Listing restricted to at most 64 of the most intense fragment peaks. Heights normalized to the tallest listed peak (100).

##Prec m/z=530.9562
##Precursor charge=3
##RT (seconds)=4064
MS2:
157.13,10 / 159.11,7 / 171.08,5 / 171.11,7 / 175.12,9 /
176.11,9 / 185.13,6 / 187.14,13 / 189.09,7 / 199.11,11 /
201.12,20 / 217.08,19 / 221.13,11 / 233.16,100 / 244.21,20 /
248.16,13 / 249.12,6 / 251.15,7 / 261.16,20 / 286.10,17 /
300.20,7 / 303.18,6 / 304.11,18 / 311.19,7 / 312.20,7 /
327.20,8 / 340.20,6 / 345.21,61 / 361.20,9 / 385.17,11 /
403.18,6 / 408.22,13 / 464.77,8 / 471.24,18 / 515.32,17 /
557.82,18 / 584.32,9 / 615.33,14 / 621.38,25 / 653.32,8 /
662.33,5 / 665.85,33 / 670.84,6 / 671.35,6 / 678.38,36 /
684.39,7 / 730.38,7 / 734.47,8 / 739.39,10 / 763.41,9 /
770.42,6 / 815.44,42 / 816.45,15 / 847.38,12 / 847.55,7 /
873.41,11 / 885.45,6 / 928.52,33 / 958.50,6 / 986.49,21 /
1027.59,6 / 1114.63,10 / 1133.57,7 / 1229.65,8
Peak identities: 248.16 [y2 +TK]; 345.21 [y3 +P]; 515.32 [y5 +GL]; 678.38 [y6 +Y]; 815.44 [y7 +H]; 408.22 [y7^2]; 928.52 [y8 +L]; 464.77 [y8^2]; 1027.59 [y9 +V]; 1114.63 [y10 +S]; 557.82 [y10^2]; 1229.65 [y11 +D]; 615.33 [y11^2]; 665.85 [y12^2 +T]; 739.39 [y13^2 +F]; 261.16 [b2 +LF]; 1133.57 [b10]; 327.20 [y3-18]; 730.38 [y13-18^2]; 233.16 [a2]; 171.11 [internal-GL]; 189.09 [internal-TD-28]; 199.11 [internal-PT]; 217.08 [internal-TD]; 221.13 [internal-FT-28]; 249.12 [internal-FT]; 251.15 [internal-LH]; 286.10 [internal-TDS-18]; 304.11 [internal-TDS]; 403.18 [internal-TDSV]; 471.24 [internal-LHYG]
Top candidate: LFTDSVLHYGLPTK [99%]
PTMs: none
Formula: C75H115N17O21
Bond coverage: 12 of 13
Protein: V-type proton ATPase subunit C (EHI_092600, C4LV20)
Taxon: Entamoeba histolytica
Order not shown by the fragments: T13-K14

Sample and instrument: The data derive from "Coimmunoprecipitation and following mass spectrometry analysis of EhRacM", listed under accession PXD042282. Material from Entamoeba histolytica HM-1:IMSS was analysed. Experimental condition: strain: HM-1:IMSS; material: trophozoites; genotype: empty vector (pEhEx-HA mock); treatment: DSP crosslinking; medium: BIS medium; extract: anti-HA co-immunoprecipitation eluate. Enzyme: trypsin. Mass spectrometer: Orbitrap Fusion Lumos.